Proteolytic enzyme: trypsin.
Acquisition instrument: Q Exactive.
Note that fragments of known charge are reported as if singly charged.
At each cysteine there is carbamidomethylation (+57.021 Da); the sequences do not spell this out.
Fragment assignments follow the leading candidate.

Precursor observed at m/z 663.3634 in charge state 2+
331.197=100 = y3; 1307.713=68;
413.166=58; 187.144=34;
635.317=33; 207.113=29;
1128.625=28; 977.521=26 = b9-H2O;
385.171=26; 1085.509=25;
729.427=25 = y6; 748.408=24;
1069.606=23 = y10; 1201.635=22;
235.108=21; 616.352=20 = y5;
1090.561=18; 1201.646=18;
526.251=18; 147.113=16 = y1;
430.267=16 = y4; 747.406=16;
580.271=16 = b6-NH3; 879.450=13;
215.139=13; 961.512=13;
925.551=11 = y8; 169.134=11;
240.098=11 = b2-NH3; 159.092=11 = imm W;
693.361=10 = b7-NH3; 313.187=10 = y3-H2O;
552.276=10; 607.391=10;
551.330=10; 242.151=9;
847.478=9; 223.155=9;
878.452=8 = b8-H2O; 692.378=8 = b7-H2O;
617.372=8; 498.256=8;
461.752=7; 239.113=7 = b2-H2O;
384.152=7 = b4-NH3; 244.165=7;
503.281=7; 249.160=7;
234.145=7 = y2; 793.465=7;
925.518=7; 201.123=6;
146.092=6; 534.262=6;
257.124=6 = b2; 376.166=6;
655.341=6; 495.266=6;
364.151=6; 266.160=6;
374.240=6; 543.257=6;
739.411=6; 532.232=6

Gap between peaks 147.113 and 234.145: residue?
Subtraction gives 87.032, which matches the residue mass of serine (S) (87.032).

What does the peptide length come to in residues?
Residues: 12.

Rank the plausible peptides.
QQSGPVIWVPSK
How sure: secure, 99%

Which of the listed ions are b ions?
b2.

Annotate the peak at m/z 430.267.
m/z: 430.267 | Ion: y4 | Description: the last 4 residues (VPSK), charge 1+